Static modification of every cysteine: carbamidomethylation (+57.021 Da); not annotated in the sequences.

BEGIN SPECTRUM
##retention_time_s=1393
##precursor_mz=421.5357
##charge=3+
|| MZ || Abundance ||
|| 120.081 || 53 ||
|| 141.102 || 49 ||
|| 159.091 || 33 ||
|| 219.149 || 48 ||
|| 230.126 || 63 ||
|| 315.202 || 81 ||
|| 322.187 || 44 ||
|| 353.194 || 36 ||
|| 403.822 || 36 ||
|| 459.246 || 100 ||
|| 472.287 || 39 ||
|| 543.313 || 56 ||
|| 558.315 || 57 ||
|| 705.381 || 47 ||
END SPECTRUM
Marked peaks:
mz,ion
322.187,y2
459.246,y3
230.126,y3²⁺
558.315,y4
705.381,y5
353.194,y5²⁺
120.081,immonium F
ID: NGGDDVFVHFR [strong, 90%]
Elemental formula: C56H79N17O17
Calculated mass: 1261.5840 Da
Precursor error: +1.0 ppm
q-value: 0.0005

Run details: Conditions of this sample: material: biological traces on historical clothing; extract: SDS-PAGE single band, trypsin digest. The digesting enzyme was trypsin. The data come from Orbitrap Astral.